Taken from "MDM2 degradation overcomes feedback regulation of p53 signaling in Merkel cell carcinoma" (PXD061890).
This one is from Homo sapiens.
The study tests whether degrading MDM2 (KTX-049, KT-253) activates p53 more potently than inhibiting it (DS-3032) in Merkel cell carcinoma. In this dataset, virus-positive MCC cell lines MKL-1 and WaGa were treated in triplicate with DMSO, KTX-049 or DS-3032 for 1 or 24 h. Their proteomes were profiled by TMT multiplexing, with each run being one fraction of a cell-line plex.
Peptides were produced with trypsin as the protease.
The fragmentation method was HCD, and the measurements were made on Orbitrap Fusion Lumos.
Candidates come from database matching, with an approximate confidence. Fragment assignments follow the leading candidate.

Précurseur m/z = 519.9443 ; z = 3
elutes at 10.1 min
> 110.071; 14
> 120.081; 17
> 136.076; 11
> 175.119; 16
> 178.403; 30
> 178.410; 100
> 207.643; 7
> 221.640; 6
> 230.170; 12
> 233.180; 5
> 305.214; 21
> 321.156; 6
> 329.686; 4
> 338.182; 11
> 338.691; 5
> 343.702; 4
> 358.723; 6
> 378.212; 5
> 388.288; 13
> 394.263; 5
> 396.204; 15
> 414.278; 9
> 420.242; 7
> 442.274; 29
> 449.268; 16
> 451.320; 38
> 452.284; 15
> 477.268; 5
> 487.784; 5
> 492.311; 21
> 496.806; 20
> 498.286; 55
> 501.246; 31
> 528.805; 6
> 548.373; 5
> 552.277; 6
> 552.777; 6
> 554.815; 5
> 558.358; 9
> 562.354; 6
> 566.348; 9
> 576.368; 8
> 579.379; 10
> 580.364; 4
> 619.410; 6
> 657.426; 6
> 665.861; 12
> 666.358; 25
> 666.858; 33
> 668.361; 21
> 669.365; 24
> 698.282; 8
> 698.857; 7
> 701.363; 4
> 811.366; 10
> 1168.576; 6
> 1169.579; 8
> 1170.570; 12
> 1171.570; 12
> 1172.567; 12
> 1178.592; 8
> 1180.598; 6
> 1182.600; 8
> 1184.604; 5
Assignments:
y1	451.32
y2	566.35
b1	442.27
b1^2	221.64
b3^2	338.69
b4^2	396.20
b3-H2O^2	329.69
a1	414.28
imm. H	110.07
imm. F	120.08
whole tag	305.21
Peptide call: (tmtpro)-HFSDSNDK(tmtpro)
Probability: 99%
PTMs: a TMTpro tag on the N-terminus and a TMTpro tag on K8 | Molecular formula: C55[13C]14H106N14[15N]4O22 | Monoisotopic mass: 1556.8080 Da | Precursor error: +2.0 ppm | Backbone bonds with an ion: 5 of 7 | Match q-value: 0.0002 | Protein match: Bis(5'-adenosyl)-triphosphatase ENPP4 (ENPP4, Q9Y6X5) | Measured neutral mass: 1556.811 Da